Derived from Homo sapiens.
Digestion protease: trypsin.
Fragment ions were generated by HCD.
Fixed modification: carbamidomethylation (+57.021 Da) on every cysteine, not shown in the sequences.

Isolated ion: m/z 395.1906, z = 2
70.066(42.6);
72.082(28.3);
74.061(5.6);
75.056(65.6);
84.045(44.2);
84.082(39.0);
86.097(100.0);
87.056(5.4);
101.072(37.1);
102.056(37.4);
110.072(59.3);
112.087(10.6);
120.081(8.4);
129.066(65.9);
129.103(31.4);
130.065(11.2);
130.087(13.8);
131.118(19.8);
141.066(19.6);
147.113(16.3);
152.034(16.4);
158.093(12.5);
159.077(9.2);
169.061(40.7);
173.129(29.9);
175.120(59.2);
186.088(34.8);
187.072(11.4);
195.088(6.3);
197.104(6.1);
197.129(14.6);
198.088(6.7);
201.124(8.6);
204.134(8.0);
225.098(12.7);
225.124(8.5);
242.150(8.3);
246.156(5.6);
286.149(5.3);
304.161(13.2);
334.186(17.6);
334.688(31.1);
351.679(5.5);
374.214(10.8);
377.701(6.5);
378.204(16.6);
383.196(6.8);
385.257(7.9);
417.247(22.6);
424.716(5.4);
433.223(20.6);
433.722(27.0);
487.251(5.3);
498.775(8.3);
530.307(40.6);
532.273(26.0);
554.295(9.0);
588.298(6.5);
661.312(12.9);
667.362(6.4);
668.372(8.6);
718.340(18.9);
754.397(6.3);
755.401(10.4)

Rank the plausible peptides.
AGEDLER 99%

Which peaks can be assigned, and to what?
* 175.120 = y1
* 304.161 = y2
* 417.247 = y3
* 532.273 = y4
* 661.312 = y5
* 718.340 = y6
* 129.066 = b2
* 158.093 = y1-NH3
* 286.149 = y2-H2O
* 101.072 = a2
* 84.045 = imm E-H2O
* 86.097 = imm L/I
* 102.056 = imm E
* 112.087 = imm R-NH3
Another precursor seems to contribute: GQLQSHGVQAR [z=3] - b2 186.088, y2 246.156, y3 374.214, y5 530.307, y6 667.362, y7 754.397